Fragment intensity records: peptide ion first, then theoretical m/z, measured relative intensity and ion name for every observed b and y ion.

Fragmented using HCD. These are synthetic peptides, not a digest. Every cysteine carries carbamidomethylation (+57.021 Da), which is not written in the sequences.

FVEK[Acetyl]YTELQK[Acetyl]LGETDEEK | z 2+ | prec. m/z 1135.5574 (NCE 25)
- 147.113 [4.0] <y1>
- 247.144 [10.0] <b2>
- 276.155 [11.0] <y2>
- 520.225 [6.0] <y4>
- 546.292 [27.0] <b4>
- 621.273 [28.0] <y5>
- 709.356 [23.0] <b5>
- 750.315 [15.0] <y6>
- 807.337 [100.0] <y7>
- 810.403 [12.0] <b6>
- 920.421 [51.0] <y8>
- 939.446 [21.0] <b7>
- 947.968 [13.0] <y15++>
- 1012.489 [15.0] <y16++>
- 1052.530 [18.0] <b8>
- 1090.526 [52.0] <y9>
- 1180.589 [12.0] <b9>
- 1218.585 [42.0] <y10>
- 1331.669 [35.0] <y11>
- 1350.694 [28.0] <b10>
- 1460.712 [26.0] <y12>
- 1463.778 [20.0] <b11>
- 1561.759 [49.0] <y13>
- 1724.823 [28.0] <y14>

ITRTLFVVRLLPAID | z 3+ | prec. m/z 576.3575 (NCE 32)
- 134.045 [9.0] <y1>
- 247.129 [5.0] <y2>
- 415.219 [2.0] <y4>
- 543.843 [3.0] <b9++>
- 600.385 [5.0] <b10++>
- 656.927 [19.0] <b11++>
- 705.453 [3.0] <b12++>
- 740.972 [100.0] <b13++>
- 797.514 [13.0] <b14++>

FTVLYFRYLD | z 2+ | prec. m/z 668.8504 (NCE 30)
- 134.045 [3.0] <y1>
- 249.123 [37.0] <b2>
- 348.192 [13.0] <b3>
- 461.276 [9.0] <b4>
- 566.293 [10.0] <y4>
- 713.362 [44.0] <y5>
- 876.425 [100.0] <y6>
- 927.509 [7.0] <b7>
- 989.509 [86.0] <y7>
- 1088.578 [46.0] <y8>
- 1090.572 [10.0] <b8>
- 1189.625 [9.0] <y9>

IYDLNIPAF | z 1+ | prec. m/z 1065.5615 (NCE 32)
- 237.123 [5.0] <y2>
- 277.155 [18.0] <b2>
- 334.176 [56.0] <y3>
- 392.182 [100.0] <b3>
- 447.260 [12.0] <y4>
- 505.266 [20.0] <b4>
- 619.309 [76.0] <b5>
- 732.393 [39.0] <b6>

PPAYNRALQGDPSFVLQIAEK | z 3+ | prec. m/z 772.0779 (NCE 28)
- 147.113 [13.0] <y1>
- 195.113 [4.0] <b2>
- 266.150 [4.0] <b3>
- 276.155 [14.0] <y2>
- 347.193 [22.0] <y3>
- 350.182 [2.0] <b6++>
- 442.243 [3.0] <b8++>
- 460.277 [12.0] <y4>
- 506.272 [7.0] <b9++>
- 534.783 [3.0] <b10++>
- 566.324 [19.0] <y10++>
- 588.335 [8.0] <y5>
- 592.296 [100.0] <b11++>
- 623.838 [2.0] <y11++>
- 684.339 [9.0] <b13++>
- 699.357 [2.0] <b6>
- 701.419 [14.0] <y6>
- 757.873 [30.0] <b14++>
- 772.920 [15.0] <y14++>
- 800.488 [11.0] <y7>
- 807.407 [39.0] <b15++>
- 863.949 [18.0] <b16++>
- 883.478 [3.0] <b8>
- 927.979 [28.0] <b17++>
- 943.510 [2.0] <y17++>
- 947.556 [9.0] <y8>
- 984.521 [7.0] <b18++>
- 1011.537 [4.0] <b9>
- 1020.039 [3.0] <b19++>
- 1025.042 [9.0] <y18++>
- 1034.588 [8.0] <y9>
- 1060.560 [19.0] <y19++>
- 1084.560 [3.0] <b20++>
- 1109.087 [52.0] <y20++>
- 1131.641 [49.0] <y10>
- 1183.585 [18.0] <b11>
- 1303.689 [4.0] <y12>
- 1613.807 [2.0] <b15>

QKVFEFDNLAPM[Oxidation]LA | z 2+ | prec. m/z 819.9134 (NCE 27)
- 203.139 [7.0] <y2>
- 257.161 [2.0] <b2>
- 350.174 [4.0] <y3>
- 356.229 [4.0] <b3>
- 447.227 [100.0] <y4>
- 503.298 [2.0] <b4>
- 518.264 [10.0] <y5>
- 561.285 [2.0] <b9++>
- 631.348 [2.0] <y6>
- 632.340 [3.0] <b5>
- 645.330 [3.0] <b11++>
- 718.848 [4.0] <b12++>
- 775.390 [3.0] <b13++>
- 779.409 [4.0] <b6>
- 894.436 [2.0] <b7>
- 1008.479 [2.0] <b8>
- 1121.563 [5.0] <b9>
- 1192.600 [34.0] <b10>
- 1436.688 [2.0] <b12>

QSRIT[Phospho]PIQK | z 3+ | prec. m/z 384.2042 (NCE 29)
- 147.113 [60.0] <y1>
- 243.158 [43.0] <y4++>
- 275.171 [53.0] <y2>
- 372.199 [35.0] <b3>
- 388.255 [44.0] <y3>
- 468.257 [77.0] <y7++>
- 485.308 [100.0] <y4>
- 511.773 [8.0] <y8++>

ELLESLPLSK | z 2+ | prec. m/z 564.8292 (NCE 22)
- 147.113 [6.0] <y1>
- 234.145 [13.0] <y2>
- 243.134 [100.0] <b2>
- 347.229 [4.0] <y3>
- 356.218 [18.0] <b3>
- 387.224 [4.0] <y7++>
- 443.766 [59.0] <y8++>
- 444.282 [100.0] <y4>
- 485.261 [9.0] <b4>
- 500.308 [4.0] <y9++>
- 557.366 [27.0] <y5>
- 572.293 [3.0] <b5>
- 644.398 [100.0] <y6>
- 685.377 [3.0] <b6>
- 773.440 [83.0] <y7>
- 886.524 [57.0] <y8>

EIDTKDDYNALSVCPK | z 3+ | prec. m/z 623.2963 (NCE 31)
- 147.113 [4.0] <y1>
- 243.134 [5.0] <b2>
- 244.166 [36.0] <y2>
- 352.194 [3.0] <y6++>
- 358.161 [2.0] <b3>
- 404.196 [27.0] <y3>
- 503.265 [16.0] <y4>
- 547.735 [1.0] <b9++>
- 590.297 [100.0] <y5>
- 703.381 [44.0] <y6>
- 705.340 [5.0] <y12++>
- 755.864 [5.0] <y13++>
- 774.418 [19.0] <y7>
- 813.377 [11.0] <y14++>
- 888.461 [9.0] <y8>
- 980.421 [4.0] <b8>
- 1094.464 [2.0] <b9>
- 1165.501 [3.0] <b10>
- 1281.578 [4.0] <y11>

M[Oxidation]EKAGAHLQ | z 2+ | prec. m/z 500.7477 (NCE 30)
- 147.076 [73.0] <y1>
- 260.160 [28.0] <y2>
- 277.085 [14.0] <b2>
- 362.709 [10.0] <y7++>
- 371.171 [100.0] <b7++>
- 397.219 [10.0] <y3>
- 427.713 [35.0] <b8++>
- 525.278 [14.0] <y5>
- 596.315 [33.0] <y6>
- 604.276 [11.0] <b6>
- 724.410 [18.0] <y7>
- 741.335 [43.0] <b7>
- 854.419 [22.0] <b8>

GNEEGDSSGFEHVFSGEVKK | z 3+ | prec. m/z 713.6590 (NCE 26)
- 147.113 [7.0] <y1>
- 172.072 [24.0] <b2>
- 275.208 [3.0] <y2>
- 301.114 [15.0] <b3>
- 374.276 [2.0] <y3>
- 430.157 [5.0] <b4>
- 515.788 [3.0] <y9++>
- 580.309 [4.0] <y10++>
- 647.372 [4.0] <y6>
- 653.843 [4.0] <y11++>
- 682.354 [15.0] <y12++>
- 725.870 [18.0] <y13++>
- 769.386 [39.0] <y14++>
- 794.441 [8.0] <y7>
- 826.899 [22.0] <y15++>
- 855.410 [100.0] <y16++>
- 893.509 [2.0] <y8>
- 919.931 [44.0] <y17++>
- 984.453 [20.0] <y18++>
- 1030.568 [3.0] <y9>